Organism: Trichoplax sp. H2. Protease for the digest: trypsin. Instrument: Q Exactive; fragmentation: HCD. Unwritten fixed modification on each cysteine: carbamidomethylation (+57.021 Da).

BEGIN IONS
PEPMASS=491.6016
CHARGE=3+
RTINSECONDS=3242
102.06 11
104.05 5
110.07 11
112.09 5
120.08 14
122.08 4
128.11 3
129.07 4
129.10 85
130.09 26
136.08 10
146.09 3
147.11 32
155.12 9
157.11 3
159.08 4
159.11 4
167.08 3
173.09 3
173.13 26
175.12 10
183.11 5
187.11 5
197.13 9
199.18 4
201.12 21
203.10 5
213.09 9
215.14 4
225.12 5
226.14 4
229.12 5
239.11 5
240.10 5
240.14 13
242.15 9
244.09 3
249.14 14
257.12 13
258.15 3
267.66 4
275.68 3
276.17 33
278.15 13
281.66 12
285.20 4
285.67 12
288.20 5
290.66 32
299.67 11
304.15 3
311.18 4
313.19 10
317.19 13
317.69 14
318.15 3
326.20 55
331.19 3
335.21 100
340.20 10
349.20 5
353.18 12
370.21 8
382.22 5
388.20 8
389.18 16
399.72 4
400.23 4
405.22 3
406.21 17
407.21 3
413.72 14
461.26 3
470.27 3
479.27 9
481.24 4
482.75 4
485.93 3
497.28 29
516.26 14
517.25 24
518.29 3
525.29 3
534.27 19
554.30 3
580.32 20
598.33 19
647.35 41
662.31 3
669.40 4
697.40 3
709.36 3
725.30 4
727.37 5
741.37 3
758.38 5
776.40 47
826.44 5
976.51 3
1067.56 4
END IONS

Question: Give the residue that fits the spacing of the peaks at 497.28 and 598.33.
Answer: The spacing comes out at 101.05. That corresponds to threonine (T), residue mass 101.05.

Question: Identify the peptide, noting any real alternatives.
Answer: RKPDTVEIQQMK (confident, 99%)

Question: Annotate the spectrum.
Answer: 147.11 = y1, 278.15 = y2, 406.21 = y3, 534.27 = y4, 647.35 = y5, 776.40 = y6, 976.51 = y8, 285.20 = b2, 497.28 = b4, 249.14 = b4++, 598.33 = b5, 299.67 = b5++, 697.40 = b6, 349.20 = b6++, 826.44 = b7, 413.72 = b7++, 470.27 = b8++, 129.10 = y1-H2O, 130.09 = y1-NH3, 388.20 = y3-H2O, 389.18 = y3-NH3, 516.26 = y4-H2O, 517.25 = y4-NH3, 758.38 = y6-H2O, 479.27 = b4-H2O, 240.14 = b4-H2O++, 580.32 = b5-H2O, 290.66 = b5-H2O++, 340.20 = b6-H2O++, 461.26 = b8-H2O++, 525.29 = b9-H2O++, 669.40 = a6, 370.21 = int(IQQ), 102.06 = Imm-E, 104.05 = Imm-M, 112.09 = Imm-R-NH3

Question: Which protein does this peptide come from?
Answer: FERM domain-containing protein (TRIADDRAFT_25177, B3RY21, Trichoplax adhaerens), residues 291 to 302.

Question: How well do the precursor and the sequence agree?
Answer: Computed m/z 491.6012, giving +0.9 ppm error.

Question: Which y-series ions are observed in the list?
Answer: y1, y2, y3, y4, y5, y6 and y8.